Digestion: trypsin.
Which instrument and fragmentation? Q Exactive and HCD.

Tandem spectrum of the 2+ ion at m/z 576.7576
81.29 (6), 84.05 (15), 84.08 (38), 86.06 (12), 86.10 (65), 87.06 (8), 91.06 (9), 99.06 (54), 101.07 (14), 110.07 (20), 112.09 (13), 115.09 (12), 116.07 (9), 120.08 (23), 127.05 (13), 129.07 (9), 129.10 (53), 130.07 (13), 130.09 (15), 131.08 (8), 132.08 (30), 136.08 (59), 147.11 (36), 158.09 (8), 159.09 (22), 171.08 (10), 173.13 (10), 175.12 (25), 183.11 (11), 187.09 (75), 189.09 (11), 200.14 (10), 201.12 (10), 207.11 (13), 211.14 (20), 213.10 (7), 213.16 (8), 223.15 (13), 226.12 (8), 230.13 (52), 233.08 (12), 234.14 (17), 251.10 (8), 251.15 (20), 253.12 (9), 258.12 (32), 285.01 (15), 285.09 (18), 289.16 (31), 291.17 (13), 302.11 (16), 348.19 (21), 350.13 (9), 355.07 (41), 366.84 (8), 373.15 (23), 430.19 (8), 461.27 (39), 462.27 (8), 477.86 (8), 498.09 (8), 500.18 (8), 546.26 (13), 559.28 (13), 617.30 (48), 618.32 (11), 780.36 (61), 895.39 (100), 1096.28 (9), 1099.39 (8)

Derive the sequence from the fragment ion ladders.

Precursor at m/z 576.7576 and 2+, hence neutral mass 1151.501 Da.

From a start of water plus a proton (19.018), the y ions read from the C-terminal end:
y1 175.12: +156.10 = R
y? 289.16: +114.04 = tentatively N, or G + G
y? 546.26: +257.10 = a mass that would fit A + W, or C(+57.02) + P, or E + Q
y? 617.30: +71.04 = A
y? 780.36: +163.06 = Y
y? 895.39: +115.03 = D
The gap from the last y ion to the whole peptide (MH+) is 257.12, which corresponds to a mass that would fit A + W, or E + K, or E + Q

We read the b series from the N-terminus, starting from a proton (1.007):
b2 258.12: +257.11 = a mass that would fit A + W, or E + Q
b3 373.15: +115.03 = D

Sequence with mass gaps: [gap 257.11]DYA[gap 257.10][gap 114.04]R.

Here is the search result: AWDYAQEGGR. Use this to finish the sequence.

257.11 Da is AW, whose residues add up to 257.116.
257.10 Da is QE, whose residues add up to 257.101.
114.04 Da is GG, whose residues add up to 114.043.
Peptide mass: 1151.500 Da (calculated).

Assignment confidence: very strong
Annotation:
175.12,y1
289.16,y3
546.26,y5
617.30,y6
780.36,y7
895.39,y8
258.12,b2
373.15,b3
158.09,y1-17
230.13,a2
350.13,internal-DYA
84.05,imm E-18
101.07,imm Q
112.09,imm R-17
136.08,imm Y
159.09,imm W